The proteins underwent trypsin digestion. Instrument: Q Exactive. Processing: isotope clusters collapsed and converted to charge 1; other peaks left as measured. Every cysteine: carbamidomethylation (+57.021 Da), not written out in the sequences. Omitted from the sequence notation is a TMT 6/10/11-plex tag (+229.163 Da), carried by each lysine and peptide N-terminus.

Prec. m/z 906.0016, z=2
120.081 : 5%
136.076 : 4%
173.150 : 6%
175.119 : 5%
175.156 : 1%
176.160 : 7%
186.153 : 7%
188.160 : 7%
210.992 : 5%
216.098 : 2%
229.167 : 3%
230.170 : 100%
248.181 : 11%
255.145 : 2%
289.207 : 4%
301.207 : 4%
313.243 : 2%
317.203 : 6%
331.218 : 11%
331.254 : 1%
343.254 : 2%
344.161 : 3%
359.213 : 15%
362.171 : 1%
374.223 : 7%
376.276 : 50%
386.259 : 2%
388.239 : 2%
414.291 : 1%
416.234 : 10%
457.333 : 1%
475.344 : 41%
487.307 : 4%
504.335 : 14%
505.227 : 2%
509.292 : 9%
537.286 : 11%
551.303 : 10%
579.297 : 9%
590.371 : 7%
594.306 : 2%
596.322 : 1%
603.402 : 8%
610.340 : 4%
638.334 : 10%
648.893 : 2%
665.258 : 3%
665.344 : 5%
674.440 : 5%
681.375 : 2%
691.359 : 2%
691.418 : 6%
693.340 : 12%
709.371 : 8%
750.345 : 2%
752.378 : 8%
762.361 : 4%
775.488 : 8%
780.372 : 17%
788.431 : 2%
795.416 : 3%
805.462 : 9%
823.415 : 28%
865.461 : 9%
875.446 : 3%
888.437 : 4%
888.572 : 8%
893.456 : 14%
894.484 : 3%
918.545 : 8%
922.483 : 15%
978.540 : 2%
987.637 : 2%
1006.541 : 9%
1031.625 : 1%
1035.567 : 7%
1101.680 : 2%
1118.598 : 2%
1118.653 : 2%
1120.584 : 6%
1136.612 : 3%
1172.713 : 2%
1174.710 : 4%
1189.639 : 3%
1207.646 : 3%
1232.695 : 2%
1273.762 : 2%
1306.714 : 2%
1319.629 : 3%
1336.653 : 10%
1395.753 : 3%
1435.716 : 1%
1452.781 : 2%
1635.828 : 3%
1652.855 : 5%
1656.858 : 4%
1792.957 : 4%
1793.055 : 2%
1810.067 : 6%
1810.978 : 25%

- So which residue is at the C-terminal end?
  Lysine (K)

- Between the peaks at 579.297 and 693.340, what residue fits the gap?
  The difference is 114.043, which corresponds to asparagine (N), residue mass 114.043.

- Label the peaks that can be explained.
  136.08 -> imm(Y) | 230.17 -> whole tag | 331.22 -> a1 | 359.21 -> b1 | 376.28 -> y1 | 388.24 -> a2 | 416.23 -> b2 | 457.33 -> y2-18 | 475.34 -> y2 | 551.30 -> a3 | 579.30 -> b3 | 590.37 -> y3 | 665.34 -> a4 | 691.42 -> y4 | 693.34 -> b4 | 752.38 -> a5 | 762.36 -> b5-18 | 780.37 -> b5 | 788.43 -> y5-17 | 805.46 -> y5 | 865.46 -> a6 | 875.45 -> b6-18 | 893.46 -> b6 | 918.55 -> y6 | 978.54 -> a7 | 1006.54 -> b7 | 1031.63 -> y7 | 1118.65 -> y8 | 1120.58 -> b8 | 1232.70 -> y9 | 1319.63 -> b10-17 | 1336.65 -> b10 | 1435.72 -> b11 | 1452.78 -> y11

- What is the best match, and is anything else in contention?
  * EGYNSLLNTDVK | 0.99

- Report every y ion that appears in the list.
  y1, y2, y3, y4, y5, y6, y7, y8, y9 and y11.

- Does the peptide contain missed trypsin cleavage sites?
  No missed cleavages.

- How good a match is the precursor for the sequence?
  Taking 906.0012 as the calculated m/z, the error equals +0.5 ppm.